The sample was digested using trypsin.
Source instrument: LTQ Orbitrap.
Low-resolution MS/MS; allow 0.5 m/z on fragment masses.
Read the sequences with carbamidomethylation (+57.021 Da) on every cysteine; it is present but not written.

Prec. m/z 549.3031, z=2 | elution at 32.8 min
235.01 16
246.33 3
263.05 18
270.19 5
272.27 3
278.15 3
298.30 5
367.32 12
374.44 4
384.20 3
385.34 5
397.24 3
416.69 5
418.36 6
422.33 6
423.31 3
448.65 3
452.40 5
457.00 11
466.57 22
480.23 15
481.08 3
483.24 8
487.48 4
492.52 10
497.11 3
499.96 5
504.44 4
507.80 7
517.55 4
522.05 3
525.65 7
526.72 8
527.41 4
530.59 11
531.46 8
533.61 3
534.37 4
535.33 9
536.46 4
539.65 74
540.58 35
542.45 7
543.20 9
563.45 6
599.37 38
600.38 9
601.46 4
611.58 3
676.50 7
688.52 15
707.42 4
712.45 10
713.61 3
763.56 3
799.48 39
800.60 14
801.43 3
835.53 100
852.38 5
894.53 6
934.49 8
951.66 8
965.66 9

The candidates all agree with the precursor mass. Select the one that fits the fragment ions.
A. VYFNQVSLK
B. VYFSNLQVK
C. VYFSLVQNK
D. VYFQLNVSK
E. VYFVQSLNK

B
The b and y ions that match come to 6 for A, 13 for B, 8 for C, 6 for D and 7 for E.

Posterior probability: 99%
Fragment annotation: y2 at 246.33, y3 at 374.44, y4 at 487.48, y6 at 688.52, y7 at 835.53, b2 at 263.05, b7 at 852.38, b8 at 951.66, b6-NH3 at 707.42, b8-NH3 at 934.49